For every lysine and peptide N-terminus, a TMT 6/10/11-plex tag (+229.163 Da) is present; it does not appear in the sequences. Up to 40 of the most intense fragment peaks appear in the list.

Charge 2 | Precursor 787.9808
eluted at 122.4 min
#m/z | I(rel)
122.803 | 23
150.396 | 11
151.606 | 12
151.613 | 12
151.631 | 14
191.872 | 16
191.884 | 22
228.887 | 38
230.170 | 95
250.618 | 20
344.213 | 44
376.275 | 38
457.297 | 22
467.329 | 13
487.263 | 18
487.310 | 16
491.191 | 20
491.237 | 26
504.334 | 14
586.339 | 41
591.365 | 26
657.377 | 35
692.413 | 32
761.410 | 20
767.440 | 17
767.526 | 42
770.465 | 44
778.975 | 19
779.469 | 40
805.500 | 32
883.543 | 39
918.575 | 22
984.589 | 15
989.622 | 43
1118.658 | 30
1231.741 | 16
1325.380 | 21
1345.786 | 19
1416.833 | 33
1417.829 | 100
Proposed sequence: NLEALLTSQK [99%]
PTMs: only the fixed ones | Elemental formula: C64[13C]8H125N15[15N]2O21 | Calculated monoisotopic mass: 1573.9445 Da | Precursor mass error: +1.6 ppm | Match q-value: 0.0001 | Protein's organism: Lacticaseibacillus rhamnosus | Observed mass: 1573.947 Da | Order taken from the database: none
Fragment matches: 376.275: y1, 504.334: y2, 591.365: y3, 692.413: y4, 805.500: y5, 918.575: y6, 989.622: y7, 1118.658: y8, 1231.741: y9, 344.213: b1, 457.297: b2, 586.339: b3, 657.377: b4, 770.465: b5, 883.543: b6, 984.589: b7, 487.310: y2-NH3, 778.975: precursor-H2O++, 779.469: precursor-NH3++, 230.170: whole tag

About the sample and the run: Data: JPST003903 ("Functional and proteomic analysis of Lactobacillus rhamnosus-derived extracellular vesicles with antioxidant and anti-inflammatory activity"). The specimen is from Lacticaseibacillus rhamnosus. Conditions of this sample: strain: BS-Pro-8 (KCTC 15876BP); material: bacterial vesicles (extracellular vesicles and cell-derived vesicles, pooled); method: TMT 6-plex, nano-LC C18, Orbitrap Exploris 480; tmt channels: extracellular vesicles and cell-derived vesicles. Proteins were subjected to digestion with trypsin. The data were collected using HCD fragmentation.